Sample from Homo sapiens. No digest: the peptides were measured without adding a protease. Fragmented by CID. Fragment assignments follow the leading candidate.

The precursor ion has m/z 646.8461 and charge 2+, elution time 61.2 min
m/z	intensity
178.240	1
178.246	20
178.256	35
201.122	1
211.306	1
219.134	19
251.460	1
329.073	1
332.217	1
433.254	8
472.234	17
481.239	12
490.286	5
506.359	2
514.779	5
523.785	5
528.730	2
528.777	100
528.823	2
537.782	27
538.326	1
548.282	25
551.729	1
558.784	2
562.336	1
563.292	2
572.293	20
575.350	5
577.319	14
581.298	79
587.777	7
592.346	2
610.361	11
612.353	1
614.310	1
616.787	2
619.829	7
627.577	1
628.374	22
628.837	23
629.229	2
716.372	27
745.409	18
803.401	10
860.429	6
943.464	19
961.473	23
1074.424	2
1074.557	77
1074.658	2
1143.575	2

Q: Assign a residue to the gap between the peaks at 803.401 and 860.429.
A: The spacing of 57.028 matches glycine (G), whose residue mass is 57.021.

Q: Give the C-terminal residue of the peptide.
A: L/I = leucine or isoleucine.

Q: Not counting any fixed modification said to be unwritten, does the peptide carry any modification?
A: No.

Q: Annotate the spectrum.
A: {"201.122": "y2-18", "219.134": "y2", "332.217": "y3", "433.254": "b3", "472.234": "b9-18^2", "481.239": "b9^2", "490.286": "y5", "528.777": "b10-18^2", "537.782": "b10^2", "548.282": "b4", "572.293": "b11-18^2", "577.319": "y6", "581.298": "b11^2", "716.372": "b6", "745.409": "y8", "803.401": "b7", "860.429": "b8", "943.464": "b9-18", "961.473": "b9", "1074.557": "b10", "1143.575": "b11-18"}

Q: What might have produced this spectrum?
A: {"RLYDPASGTISL": "99%"}